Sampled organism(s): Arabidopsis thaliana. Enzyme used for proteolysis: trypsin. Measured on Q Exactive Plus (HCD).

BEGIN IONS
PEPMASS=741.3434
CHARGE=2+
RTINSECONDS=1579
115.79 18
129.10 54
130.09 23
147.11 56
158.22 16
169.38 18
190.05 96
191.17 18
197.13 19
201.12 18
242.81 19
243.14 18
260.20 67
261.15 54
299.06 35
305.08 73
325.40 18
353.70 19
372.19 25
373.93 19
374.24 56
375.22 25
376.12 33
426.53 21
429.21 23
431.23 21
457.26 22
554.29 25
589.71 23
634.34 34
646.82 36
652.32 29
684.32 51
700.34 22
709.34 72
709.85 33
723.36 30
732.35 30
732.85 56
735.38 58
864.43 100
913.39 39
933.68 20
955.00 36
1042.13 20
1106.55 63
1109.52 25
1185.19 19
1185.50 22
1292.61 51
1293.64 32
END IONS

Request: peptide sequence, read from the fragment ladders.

The precursor is at m/z 741.3434, its charge is 2+, and its neutral mass is 1480.672 Da.

From a start of water plus a proton (19.018), the y ions read from the C-terminal end:
y1 147.11: +128.09 = K
y2 260.20: +113.09 = L/I
y3 375.22: +115.02 = D
y? 634.34: +259.12 = a mass that would fit C + R, or K + M
y? 735.38: +101.04 = T
y? 864.43: +129.05 = E
y? 1106.55: +242.12 = a mass that would fit E + L/I, or K + N, or N + Q
y? 1292.61: +186.06 = a mass that would fit W, or A + D, or E + G
Step from the last y ion to MH+: 189.07 = M(+15.99) with the terminal +42.01

The b ladder begins at 1.007 (a proton) and is read from the N-terminus:
b1 190.05: +189.04 = M(+15.99) with the terminal +42.01
b2 305.08: +115.03 = D
b3 376.12: +71.04 = A

Combined: [Acetyl]-M[Oxidation]DA[242.12 Da]ET[259.12 Da]DLK. These steps give only the mass of each gap. I and L are not distinguished.

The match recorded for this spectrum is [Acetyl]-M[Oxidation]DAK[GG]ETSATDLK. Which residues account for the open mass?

K[GG] accounts for the 242.12 gap (calc. 242.138).
SAT accounts for the 259.12 gap (calc. 259.117).
Peptide mass: 1480.672 Da (calculated).

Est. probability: 99%
Identified fragments: y1 147.11 | y2 260.20 | y3 375.22 | y6 634.34 | y7 735.38 | y8 864.43 | y9 1106.55 | y11 1292.61 | y11²⁺ 646.82 | b1 190.05 | b2 305.08 | b3 376.12 | y1-H2O 129.10 | y1-NH3 130.09 | prec-CH4SO²⁺ 709.34 | int. K[GG]E 372.19